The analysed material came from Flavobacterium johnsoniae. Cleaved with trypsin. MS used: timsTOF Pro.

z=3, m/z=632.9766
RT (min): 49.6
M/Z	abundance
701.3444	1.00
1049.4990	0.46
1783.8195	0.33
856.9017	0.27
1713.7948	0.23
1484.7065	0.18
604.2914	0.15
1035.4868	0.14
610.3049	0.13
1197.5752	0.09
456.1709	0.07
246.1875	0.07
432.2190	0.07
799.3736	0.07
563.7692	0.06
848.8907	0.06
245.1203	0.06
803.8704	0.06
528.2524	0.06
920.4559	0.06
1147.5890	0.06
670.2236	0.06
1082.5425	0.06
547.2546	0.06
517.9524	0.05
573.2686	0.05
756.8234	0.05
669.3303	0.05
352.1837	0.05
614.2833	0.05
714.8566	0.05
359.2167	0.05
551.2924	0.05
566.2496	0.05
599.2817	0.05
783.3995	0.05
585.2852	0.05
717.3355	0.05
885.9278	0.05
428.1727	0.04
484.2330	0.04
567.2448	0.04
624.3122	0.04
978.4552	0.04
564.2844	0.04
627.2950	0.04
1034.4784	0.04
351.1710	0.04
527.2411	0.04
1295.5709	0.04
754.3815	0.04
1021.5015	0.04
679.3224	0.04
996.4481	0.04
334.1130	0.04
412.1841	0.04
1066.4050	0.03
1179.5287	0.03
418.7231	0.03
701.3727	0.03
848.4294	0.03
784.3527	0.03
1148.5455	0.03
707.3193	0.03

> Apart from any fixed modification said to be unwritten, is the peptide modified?
No, none to report.

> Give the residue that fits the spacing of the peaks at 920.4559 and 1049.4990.
Between the peaks lies a gap of 129.0431, matching glutamate (E), for which the residue mass is 129.0426.

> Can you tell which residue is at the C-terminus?
Residue: lysine (K).

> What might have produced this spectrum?
LADNGAHALGEFPGGDEVK
Assignment confidence: confident
Alternatives: none

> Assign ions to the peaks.
- y(7)++, 351.1710
- b(9)++, 432.2190
- int. PGGDE, 456.1709
- y(6)+, 604.2914
- parent-NH3+++, 627.2950
- y(13)-H2O++, 669.3303
- b(7)+, 679.3224
- y(7)+, 701.3444
- y(16)++, 799.3736
- y(8)+, 848.4294
- y(17)++, 856.9017
- b(10)+, 920.4559
- a(11)+, 1021.5015
- y(10)+, 1034.4784
- b(11)+, 1049.4990
- b(12)-NH3+, 1179.5287
- y(18)+, 1783.8195

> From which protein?
Candidate beta-glycosidase Glycoside hydrolase family 3 (Fjoh_3389, A5FEH0), residues 572 to 590.

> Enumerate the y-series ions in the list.
y6, y7, y8, y10, y16, y17 and y18.

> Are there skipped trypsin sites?
Count: 0.